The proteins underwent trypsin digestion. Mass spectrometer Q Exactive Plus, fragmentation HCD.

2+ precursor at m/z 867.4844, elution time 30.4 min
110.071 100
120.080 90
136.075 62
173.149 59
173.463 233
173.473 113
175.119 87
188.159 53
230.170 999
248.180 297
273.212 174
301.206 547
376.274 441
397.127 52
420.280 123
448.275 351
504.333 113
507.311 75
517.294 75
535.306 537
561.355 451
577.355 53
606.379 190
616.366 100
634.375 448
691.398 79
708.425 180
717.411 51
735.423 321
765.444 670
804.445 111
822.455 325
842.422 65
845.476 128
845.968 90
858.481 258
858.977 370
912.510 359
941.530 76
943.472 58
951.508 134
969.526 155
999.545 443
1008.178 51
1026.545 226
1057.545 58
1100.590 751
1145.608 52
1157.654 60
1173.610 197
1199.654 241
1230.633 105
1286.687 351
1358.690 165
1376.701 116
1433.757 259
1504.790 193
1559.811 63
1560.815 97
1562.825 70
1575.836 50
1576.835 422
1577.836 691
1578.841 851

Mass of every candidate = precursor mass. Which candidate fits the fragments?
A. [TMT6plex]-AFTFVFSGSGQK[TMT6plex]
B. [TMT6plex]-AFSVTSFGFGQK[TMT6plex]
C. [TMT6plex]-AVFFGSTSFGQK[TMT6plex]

Answer: B
Matched b and y ion counts: 10 for A, 22 for B and 10 for C.

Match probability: 0.99
Peak assignments: imm. F (120.08), cleaved tag (230.17), a1 (273.21), b1 (301.21), y1 (376.27), a2 (420.28), b2 (448.28), y2 (504.33), a3 (507.31), b3-H2O (517.29), b3 (535.31), y3 (561.36), a4 (606.38), b4-H2O (616.37), b4 (634.38), y4-NH3 (691.40), y4 (708.43), b5-H2O (717.41), b5 (735.42), y5 (765.44), b6-H2O (804.45), b6 (822.46), prec-H2O²⁺ (858.48), prec-NH3²⁺ (858.98), y6 (912.51), a7 (941.53), b7-H2O (951.51), b7 (969.53), y7 (999.55), b8 (1026.55), y8 (1100.59), b9 (1173.61), y9 (1199.65), b10 (1230.63), y10 (1286.69), b11 (1358.69), y11 (1433.76)